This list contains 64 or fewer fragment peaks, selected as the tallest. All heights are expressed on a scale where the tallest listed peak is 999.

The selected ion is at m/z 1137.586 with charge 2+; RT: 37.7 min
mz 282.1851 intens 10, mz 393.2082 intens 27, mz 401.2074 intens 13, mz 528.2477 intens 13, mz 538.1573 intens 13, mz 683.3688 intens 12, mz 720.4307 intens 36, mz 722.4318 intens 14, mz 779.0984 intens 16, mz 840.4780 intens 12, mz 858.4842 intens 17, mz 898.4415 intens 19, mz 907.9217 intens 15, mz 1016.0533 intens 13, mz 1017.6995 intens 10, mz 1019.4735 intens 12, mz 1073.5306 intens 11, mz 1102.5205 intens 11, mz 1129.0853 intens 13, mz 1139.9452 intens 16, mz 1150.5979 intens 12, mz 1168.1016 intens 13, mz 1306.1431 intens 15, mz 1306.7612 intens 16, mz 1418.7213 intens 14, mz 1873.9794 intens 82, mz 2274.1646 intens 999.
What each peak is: {"2274.1646": "p", "1873.9794": "y16", "720.4307": "y6", "898.4415": "b9", "907.9217": "b16²⁺", "401.2074": "b4", "1129.0853": "p-NH3²⁺", "840.4780": "y7-NH3"}
Best match: LSEAPIATDQVEYHPYLSLK
Confidence: 0.60
Precursor neutral mass: 2273.157 Da

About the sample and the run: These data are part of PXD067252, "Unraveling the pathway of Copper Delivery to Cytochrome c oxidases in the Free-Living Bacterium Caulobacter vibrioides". Sample from Caulobacter vibrioides NA1000. Sample conditions: strain: NA1000; material: whole cells. Enzyme used for proteolysis: trypsin. Instrument | timsTOF Pro.